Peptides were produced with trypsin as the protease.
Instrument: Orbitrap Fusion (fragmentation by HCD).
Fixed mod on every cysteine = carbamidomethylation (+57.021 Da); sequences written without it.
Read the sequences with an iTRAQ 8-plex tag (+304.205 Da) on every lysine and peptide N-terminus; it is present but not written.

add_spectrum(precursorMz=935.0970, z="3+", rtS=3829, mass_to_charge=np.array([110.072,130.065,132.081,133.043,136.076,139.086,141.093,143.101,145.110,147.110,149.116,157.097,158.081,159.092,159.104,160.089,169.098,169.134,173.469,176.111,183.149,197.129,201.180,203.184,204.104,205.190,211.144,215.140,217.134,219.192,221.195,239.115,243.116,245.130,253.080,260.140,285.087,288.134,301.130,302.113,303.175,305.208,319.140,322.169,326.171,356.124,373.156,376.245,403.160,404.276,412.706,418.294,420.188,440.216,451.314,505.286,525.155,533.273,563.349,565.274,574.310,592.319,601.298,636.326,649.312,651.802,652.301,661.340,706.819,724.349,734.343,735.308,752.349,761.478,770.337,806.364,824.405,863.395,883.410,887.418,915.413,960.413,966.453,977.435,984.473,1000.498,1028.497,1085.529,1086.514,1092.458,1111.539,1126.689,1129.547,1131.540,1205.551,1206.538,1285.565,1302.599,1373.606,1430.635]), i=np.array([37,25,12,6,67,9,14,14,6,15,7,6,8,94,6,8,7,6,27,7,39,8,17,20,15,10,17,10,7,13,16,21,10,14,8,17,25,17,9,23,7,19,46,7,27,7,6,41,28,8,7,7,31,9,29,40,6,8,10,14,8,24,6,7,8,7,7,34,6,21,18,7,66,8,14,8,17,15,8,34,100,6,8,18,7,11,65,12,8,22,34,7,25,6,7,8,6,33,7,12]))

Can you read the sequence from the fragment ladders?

Precursor neutral mass is 2802.269 Da (m/z 935.0970, charge state 3+).

The y ions, taken from the C-terminus, build up from water plus a proton (19.018):
y2 319.140: +300.122 = a gap that could be H + Y, or N + W
y3 420.188: +101.048 = T
y4 533.273: +113.085 = L/I
y? 806.364: +273.091 = residues left unassigned
y? 863.395: +57.031 = G
y? 977.435: +114.040 = N
y? 1092.458: +115.023 = D
y? 1205.551: +113.093 = L/I
y? 1302.599: +97.048 = P
MH+ exceeds the last y ion by 1500.68, corresponding to residues left unassigned

The b-ion series, read from the N-terminus, with a start of 1.007 (one proton):
b1 376.245: +375.238 = A with the terminal +304.21
b2 505.286: +129.041 = E
b3 592.319: +87.033 = S
b4 752.349: +160.030 = C(+57.02)
b5 915.413: +163.064 = Y
b6 1028.497: +113.084 = L/I
b7 1129.547: +101.050 = T
b9 1430.635: +301.088 = a gap that could be D + W

Across the two ladders, b 1430.635 to the complement of y 1302.599: 71.05 = A

What the steps support is AESCYLT[301.088]APLDNG[273.091]LT[300.122]; they leave the rest open. Mass does not tell L from I, so L stands for either.

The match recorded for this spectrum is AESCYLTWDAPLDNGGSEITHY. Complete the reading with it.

The gap of 301.088 is WD, calculated 301.106.
The gap of 273.091 is GSE, calculated 273.096.
The gap of 300.122 is HY, calculated 300.122.
Peptide mass: 2802.275 Da (calculated).

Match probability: 99%
Fragment annotation: 110.072: Imm-H; 133.043: Imm-C(cam); 136.076: Imm-Y; 159.092: Imm-W; 169.098: internal-AP; 183.149: internal-PL-CO; 197.129: internal-LT-H2O; 211.144: internal-PL; 215.140: internal-LT; 239.115: internal-TH; 260.140: internal-TW-CO; 288.134: internal-TW; 301.130: y2-H2O; 302.113: internal-WD; 319.140: y2; 326.171: internal-PLD; 376.245: b1; 403.160: internal-TWD; 420.188: y3; 440.216: internal-PLDN; 505.286: b2; 533.273: y4; 574.310: b3-H2O; 592.319: b3; 651.802: y12++; 652.301: y12++ 13C; 734.343: b4-H2O; 752.349: b4; 806.364: y7; 863.395: y8; 887.418: a5; 915.413: b5; 960.413: y9-NH3; 977.435: y9; 1000.498: a6; 1028.497: b6; 1092.458: y10; 1111.539: b7-H2O; 1129.547: b7; 1205.551: y11; 1285.565: y12-NH3; 1302.599: y12; 1373.606: y13; 1430.635: b9